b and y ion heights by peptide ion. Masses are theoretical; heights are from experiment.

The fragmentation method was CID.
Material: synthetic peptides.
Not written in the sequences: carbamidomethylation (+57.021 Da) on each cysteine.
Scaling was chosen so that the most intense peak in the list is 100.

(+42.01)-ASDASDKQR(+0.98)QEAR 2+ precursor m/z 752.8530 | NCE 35
246.16 30 y2
316.11 10 b3
375.20 41 y3
387.15 14 b4
458.75 16 y7++
474.18 5 b5
501.73 2 b9++
503.26 100 y4
559.78 10 y9++
565.76 5 b10++
595.30 15 y10++
630.28 6 b11++
652.81 8 y11++
660.34 54 y5
665.80 23 b12++
696.33 10 y12++
717.30 46 b7
788.40 59 y6
845.36 31 b8
916.50 3 y7
1002.45 26 b9
1031.52 9 y8
1118.55 5 y9
1130.51 22 b10
1259.55 20 b11
1330.59 13 b12

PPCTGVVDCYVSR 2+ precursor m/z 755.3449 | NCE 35
262.15 7 y2
355.14 7 b3
361.22 4 y3
400.17 3 y6++
456.19 4 b4
499.24 2 y8++
513.21 6 b5
524.28 8 y4
578.28 8 y10++
612.28 18 b6
658.29 11 y11++
684.31 100 y5
706.82 70 y12++
711.35 21 b7
799.34 37 y6
826.38 66 b8
898.41 52 y7
986.41 4 b9
997.48 10 y8
1054.50 43 y9
1149.47 8 b10
1155.55 47 y10
1248.54 3 b11
1315.58 18 y11
1335.57 4 b12
1412.63 7 y12

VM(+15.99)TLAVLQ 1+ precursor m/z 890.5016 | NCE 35
348.16 1 b3
430.27 5 y4
461.24 4 b4
532.28 19 b5
543.35 3 y5
631.35 70 b6
644.40 11 y6
744.43 100 b7

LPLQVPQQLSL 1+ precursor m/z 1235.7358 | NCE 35
452.29 1 b4
460.28 2 y4
551.36 9 b5
685.39 70 y6
776.47 5 b7
784.46 11 y7
904.53 16 b8
912.51 4 y8
1017.61 35 b9
1025.60 2 y9
1104.64 100 b10
1122.65 5 y10

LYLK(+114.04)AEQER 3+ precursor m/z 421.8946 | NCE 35
175.12 1 y1
277.15 16 b2
304.16 3 y2
316.65 8 y5++
352.21 2 b5++
390.24 4 b3
432.22 10 y3
437.72 11 y6++
480.76 1 b7++
494.26 100 y7++
561.26 4 y4
575.80 17 y8++
632.30 8 y5

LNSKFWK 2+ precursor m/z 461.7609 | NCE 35
147.11 20 y1
222.13 1 b4++
228.13 26 b2
315.17 12 b3
333.19 15 y2
388.71 11 b6++
405.22 74 y6++
443.26 33 b4
480.26 23 y3
590.33 13 b5
608.36 13 y4
695.39 100 y5
776.41 65 b6
809.43 31 y6

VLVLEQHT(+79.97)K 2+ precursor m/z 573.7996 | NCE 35
213.16 72 b2
297.13 2 y4++
312.23 42 b3
328.13 9 y2
425.31 11 b4
465.19 9 y3
467.72 95 y7++
524.27 100 y8++
554.35 9 b5
593.24 6 y4
682.41 5 b6
722.29 27 y5
819.47 23 b7
835.37 80 y6
934.44 68 y7
1000.49 9 b8
1047.52 2 y8

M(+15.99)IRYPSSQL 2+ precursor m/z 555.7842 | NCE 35
260.16 4 y2
261.13 3 b2
347.19 3 y3
382.69 5 b6++
417.23 19 b3
425.72 6 y7++
426.21 6 b7++
434.22 2 y4
490.24 100 b8++
531.28 21 y5
580.29 25 b4
677.34 3 b5
694.34 9 y6
764.38 17 b6
850.44 7 y7
851.41 19 b7
979.47 6 b8

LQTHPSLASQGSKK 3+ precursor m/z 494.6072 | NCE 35
242.15 8 b2
317.68 2 y6++
353.20 1 y7++
419.26 3 y4
424.73 1 b8++
468.25 1 b9++
480.26 2 b4
501.78 6 y10++
547.32 1 y5
570.31 7 y11++
620.84 100 y12++
634.35 4 y6
668.35 3 b13++
684.87 6 y13++
705.39 2 y7
1002.56 5 y10

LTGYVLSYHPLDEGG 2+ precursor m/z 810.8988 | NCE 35
377.13 2 y4
435.22 6 b4
490.21 2 y5
517.77 2 b9++
534.29 25 b5
587.27 27 y6
593.79 2 y11++
622.84 1 b11++
647.38 22 b6
680.35 5 b12++
703.83 5 y13++
724.33 26 y7
734.41 5 b7
744.87 26 b13++
754.36 6 y14++
773.38 12 b14++
887.39 31 y8
897.47 7 b8
974.42 100 y9
1034.53 24 b9
1087.51 79 y10
1186.57 32 y11
1244.67 8 b11
1349.64 3 y12
1359.69 7 b12
1406.66 13 y13

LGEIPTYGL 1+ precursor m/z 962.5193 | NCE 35
352.19 6 y3
413.24 3 b4
453.23 2 y4
550.29 100 y5
611.34 3 b6
663.37 6 y6
774.40 39 b7
831.42 15 b8
849.44 1 y8

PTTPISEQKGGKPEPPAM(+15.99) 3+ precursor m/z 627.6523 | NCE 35
199.11 2 b2
300.16 3 b3
334.14 2 y3
431.20 18 y4
510.29 2 b5
514.27 1 y10++
560.24 2 y5
578.29 9 y11++
597.32 2 b6
612.83 9 b12++
657.29 3 y6
686.33 7 y13++
725.88 10 b14++
726.37 16 b7
742.87 6 y14++
774.41 2 b15++
785.39 1 y7
791.40 100 y15++
822.93 2 b16++
842.41 87 y8
854.43 1 b8
858.45 30 b17++
892.45 30 y17++
899.43 9 y9
982.52 2 b9
1027.52 1 y10